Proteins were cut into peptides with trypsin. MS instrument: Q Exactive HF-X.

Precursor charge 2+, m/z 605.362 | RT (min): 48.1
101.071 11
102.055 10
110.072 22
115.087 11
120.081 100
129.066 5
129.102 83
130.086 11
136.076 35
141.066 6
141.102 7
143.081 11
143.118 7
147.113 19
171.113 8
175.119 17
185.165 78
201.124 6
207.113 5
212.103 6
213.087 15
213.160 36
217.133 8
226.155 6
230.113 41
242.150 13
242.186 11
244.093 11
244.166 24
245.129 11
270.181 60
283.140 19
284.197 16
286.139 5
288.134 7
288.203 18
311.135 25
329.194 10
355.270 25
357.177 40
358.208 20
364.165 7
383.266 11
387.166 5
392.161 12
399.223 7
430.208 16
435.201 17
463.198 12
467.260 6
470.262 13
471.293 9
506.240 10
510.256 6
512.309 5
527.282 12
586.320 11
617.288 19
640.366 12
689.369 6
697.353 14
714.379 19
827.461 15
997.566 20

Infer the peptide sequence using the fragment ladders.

In neutral form, the 2+ precursor at m/z 605.362 has a mass of 1208.709 Da.

With water plus a proton (19.018) as the starting point, the y ladder from the C-terminus reads:
y2 230.113: +211.095 = maybe N + P; order not shown
y3 358.208: +128.095 = K
y4 471.293: +113.085 = L/I
y5 586.320: +115.027 = D
y6 714.379: +128.059 = Q
y7 827.461: +113.082 = L/I
y9 997.566: +170.105 = maybe A + V, or G + L/I; order not shown
The last y ion falls 212.15 short of MH+, which corresponds to maybe L/I + V; order not shown

Reading from the N-terminal end, the b series starts at a proton (1.007):
b2 213.160: +212.153 = maybe L/I + V; order not shown
b3 270.181: +57.021 = G
b4 383.266: +113.085 = L/I

The steps fix (212.153 Da)GLLQDLK(211.095 Da), where a mass stands for residues that they leave open. Leu and Ile weigh the same, so both are written L.

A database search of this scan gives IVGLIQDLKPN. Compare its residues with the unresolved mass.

The gap of 212.153 is IV, calculated 212.152.
The gap of 211.095 is PN, calculated 211.096.
Its calculated mass is 1208.713 Da, and the precursor gives 1208.709.

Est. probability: 0.99
Explained peaks:
- immonium Q, 101.071
- a2, 185.165
- y2-H2O, 212.103
- y2-NH3, 213.087
- b2, 213.160
- y2, 230.113
- a3, 242.186
- b3, 270.181
- int. GLI, 284.197
- a4, 355.270
- int. IQD, 357.177
- y3, 358.208
- b4, 383.266
- int. LIQD, 470.262
- y4, 471.293
- y5, 586.320
- y6-NH3, 697.353
- y6, 714.379
- y7, 827.461
- y9, 997.566